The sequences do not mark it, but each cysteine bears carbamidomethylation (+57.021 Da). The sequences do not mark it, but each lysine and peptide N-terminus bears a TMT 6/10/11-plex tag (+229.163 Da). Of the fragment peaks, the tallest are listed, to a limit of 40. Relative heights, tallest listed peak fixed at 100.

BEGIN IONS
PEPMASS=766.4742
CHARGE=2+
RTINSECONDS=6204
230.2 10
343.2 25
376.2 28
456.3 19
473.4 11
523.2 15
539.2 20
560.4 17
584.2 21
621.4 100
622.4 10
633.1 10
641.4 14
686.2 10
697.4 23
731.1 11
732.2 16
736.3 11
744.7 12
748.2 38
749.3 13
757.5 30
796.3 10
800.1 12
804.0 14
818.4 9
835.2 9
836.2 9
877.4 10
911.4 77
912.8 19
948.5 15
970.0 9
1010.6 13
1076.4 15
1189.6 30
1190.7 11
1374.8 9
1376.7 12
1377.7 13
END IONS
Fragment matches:
y5+ 621.4
y6+ +D 736.3
y8+ +LV 948.5
y9+ +Q 1076.4
y10+ +L 1189.6
b1+ +I 343.2
b2+ +L 456.3
b3+ +Q 584.2
b4+ +L 697.4
b6+ +VD 911.4
b7+ +V 1010.6
y7-NH3+ 818.4
parent-H2O++ 757.5
y5+ M+1 622.4
y10+ M+1 1190.7
Assignment: ILQLVDVFVTR - 99%
Modifications: only the fixed ones
Formula: C69[13C]4H123N16[15N]O18
Intensity explained: 54%
Cleavages seen: 7 of 10
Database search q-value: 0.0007
Protein's organism: Homo sapiens
Cleavage: one end was not made by the enzyme
Order not fixed by the main ion series: F8-R11

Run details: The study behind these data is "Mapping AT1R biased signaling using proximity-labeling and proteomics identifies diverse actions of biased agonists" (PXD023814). The sample comes from Homo sapiens. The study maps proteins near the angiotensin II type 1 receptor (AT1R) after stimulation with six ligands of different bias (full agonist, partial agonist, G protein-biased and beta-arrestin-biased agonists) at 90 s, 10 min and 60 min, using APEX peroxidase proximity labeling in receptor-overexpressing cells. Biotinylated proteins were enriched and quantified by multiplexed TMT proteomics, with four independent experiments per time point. Sample conditions: material: cells (streptavidin-enriched proximity-labeled proteins); genotype: doxycycline-inducible AT1R-APEX overexpression; extract: biotin-streptavidin enrichment; method: TMT multiplexed labeling, Orbitrap. Proteins were proteolysed with trypsin. Spectra were acquired by CID fragmentation. Low-resolution MS/MS; allow 0.5 m/z on fragment masses.